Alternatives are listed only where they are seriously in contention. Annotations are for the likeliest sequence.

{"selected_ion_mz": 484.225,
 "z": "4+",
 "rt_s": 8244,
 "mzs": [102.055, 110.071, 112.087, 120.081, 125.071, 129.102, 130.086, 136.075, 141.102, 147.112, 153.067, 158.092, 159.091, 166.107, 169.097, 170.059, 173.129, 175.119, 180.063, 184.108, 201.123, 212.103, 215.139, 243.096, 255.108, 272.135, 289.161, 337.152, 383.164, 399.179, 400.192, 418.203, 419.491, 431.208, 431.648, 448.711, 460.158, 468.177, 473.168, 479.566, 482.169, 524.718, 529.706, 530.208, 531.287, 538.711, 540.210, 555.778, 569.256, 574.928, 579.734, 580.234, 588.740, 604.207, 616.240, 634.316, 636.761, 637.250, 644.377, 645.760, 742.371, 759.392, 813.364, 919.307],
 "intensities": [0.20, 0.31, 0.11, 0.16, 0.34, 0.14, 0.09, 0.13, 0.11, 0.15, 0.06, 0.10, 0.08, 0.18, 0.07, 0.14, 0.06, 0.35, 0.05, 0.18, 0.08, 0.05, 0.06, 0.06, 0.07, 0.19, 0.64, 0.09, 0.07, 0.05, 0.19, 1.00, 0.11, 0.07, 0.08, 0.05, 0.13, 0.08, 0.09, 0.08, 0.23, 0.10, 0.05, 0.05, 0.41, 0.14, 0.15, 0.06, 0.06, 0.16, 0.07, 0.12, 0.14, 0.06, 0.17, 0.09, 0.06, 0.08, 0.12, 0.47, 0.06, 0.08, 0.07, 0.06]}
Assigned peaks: 418.203: y3 | 289.161: y2 | 531.287: y4 | 175.119: y1 | 102.055: imm. E | 272.135: y2-17 | 400.192: y3-18 | 184.108: a2 | 644.377: y5 | 112.087: imm. R-17 | 158.092: y1-17 | 759.392: y6 | 813.364: y14(2+) | 742.371: y6-17 | 604.207: b6 | 212.103: b2
Leading candidate: NPPAGEEETLVDLLENR, carrying a calcium ion in place of two protons (+37.947 Da) at an undetermined site (prob. 0.90)
Observed mass: 1932.871 Da

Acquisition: The enzyme used for digestion was trypsin. The peptide ions were fragmented by HCD; the mass spectrometer was Q Exactive.